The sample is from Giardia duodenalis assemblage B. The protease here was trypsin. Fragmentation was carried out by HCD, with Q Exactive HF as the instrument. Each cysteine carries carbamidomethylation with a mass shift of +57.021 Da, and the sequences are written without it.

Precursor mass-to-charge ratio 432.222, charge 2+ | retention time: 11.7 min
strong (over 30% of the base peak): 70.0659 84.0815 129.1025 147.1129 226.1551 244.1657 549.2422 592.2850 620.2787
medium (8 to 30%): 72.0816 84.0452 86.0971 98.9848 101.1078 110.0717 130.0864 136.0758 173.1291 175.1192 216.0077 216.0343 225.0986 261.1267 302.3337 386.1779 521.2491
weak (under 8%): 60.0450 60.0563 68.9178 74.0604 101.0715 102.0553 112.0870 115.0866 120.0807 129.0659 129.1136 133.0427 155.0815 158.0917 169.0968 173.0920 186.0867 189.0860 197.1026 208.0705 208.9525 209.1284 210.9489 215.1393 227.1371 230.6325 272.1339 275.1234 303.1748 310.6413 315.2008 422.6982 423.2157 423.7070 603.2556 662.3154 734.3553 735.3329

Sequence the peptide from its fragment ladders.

Neutral mass 862.429 Da (precursor m/z 432.222, 2+).

y ladder (C-terminus first), start = water + proton (19.018):
y1 147.1129: +128.0951 = K
y2 244.1657: +97.0528 = P
y3 315.2008: +71.0351 = A
Last y ion to MH+: 548.24 = unidentified residues

b ions in order from the N-terminus, measured from a proton (1.007):
b2 272.1339: +271.1266 = a gap that could be D + R
b3 386.1779: +114.0440 = N
b4 549.2422: +163.0643 = Y
b5 620.2787: +71.0365 = A
Mass difference, last b ion to MH+ minus H2O: 225.15 = a gap that could be K + P

What the steps support is <271.1266>NYAPK; they leave the rest open.

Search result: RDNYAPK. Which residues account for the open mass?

271.1266 Da is RD, whose residues add up to 271.128.
Peptide mass: 862.430 Da (calculated).

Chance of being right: 99%
Peak identities: {"244.1657": "y2+", "620.2787": "b5+", "84.0815": "imm(K-NH3)", "70.0659": "imm(P)", "129.1025": "y1-H2O+", "592.2850": "a5+", "147.1129": "y1+", "549.2422": "b4+", "226.1551": "y2-H2O+", "136.0758": "imm(Y)", "386.1779": "b3+", "130.0864": "y1-NH3+", "101.1078": "imm(K)", "521.2491": "a4+", "310.6413": "b5++", "423.2157": "parent-H2O++", "272.1339": "b2+", "423.7070": "parent-NH3++", "315.2008": "y3+", "275.1234": "b4++", "112.0870": "imm(R-NH3)", "227.1371": "y2-NH3+", "603.2556": "b5-NH3+", "169.0968": "internal AP", "129.1136": "a1+"}